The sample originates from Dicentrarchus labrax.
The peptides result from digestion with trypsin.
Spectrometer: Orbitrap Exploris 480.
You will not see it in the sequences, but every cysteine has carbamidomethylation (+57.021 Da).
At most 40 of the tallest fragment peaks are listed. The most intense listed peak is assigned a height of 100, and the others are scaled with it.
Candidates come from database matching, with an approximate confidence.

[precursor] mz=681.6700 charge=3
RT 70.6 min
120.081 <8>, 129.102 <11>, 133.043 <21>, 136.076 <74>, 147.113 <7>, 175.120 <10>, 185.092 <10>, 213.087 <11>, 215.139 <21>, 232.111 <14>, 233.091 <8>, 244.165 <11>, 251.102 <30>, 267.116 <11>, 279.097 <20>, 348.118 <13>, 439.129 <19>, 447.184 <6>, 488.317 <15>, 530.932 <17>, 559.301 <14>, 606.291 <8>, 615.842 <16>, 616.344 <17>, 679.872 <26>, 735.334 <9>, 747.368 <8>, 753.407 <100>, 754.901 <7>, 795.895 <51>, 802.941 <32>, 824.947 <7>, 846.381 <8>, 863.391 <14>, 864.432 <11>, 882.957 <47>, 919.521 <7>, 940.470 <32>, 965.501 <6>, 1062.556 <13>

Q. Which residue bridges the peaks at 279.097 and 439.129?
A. A difference of 160.032 is observed; it matches cysteine (C) with carbamidomethylation, residue mass 160.031.

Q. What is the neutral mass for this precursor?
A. Evaluating 3 × (m/z − 1.00728) gives 2041.988 Da.

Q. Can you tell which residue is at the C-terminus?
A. R, arginine.

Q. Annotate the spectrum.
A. 175.12 -> y1+ +R | 488.32 -> y4+ +IVT | 559.30 -> y10++ | 615.84 -> y11++ +L | 679.87 -> y12++ +Q | 753.41 -> y13++ +F | 802.94 -> y14++ +V | 882.96 -> y15++ +C | 940.47 -> y16++ +D | 279.10 -> b2+ +YD | 439.13 -> b3+ +C | 251.10 -> a2+ | 120.08 -> imm. F | 133.04 -> imm. C(cam) | 136.08 -> imm. Y | 616.34 -> y11++ isotope

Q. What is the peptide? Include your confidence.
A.
1. YDCVFQLSGVRDDIVTR | 0.99

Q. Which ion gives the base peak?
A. That's y13++ at m/z 753.407, in other words the last 13 residues (FQLSGVRDDIVTR), charge 2+.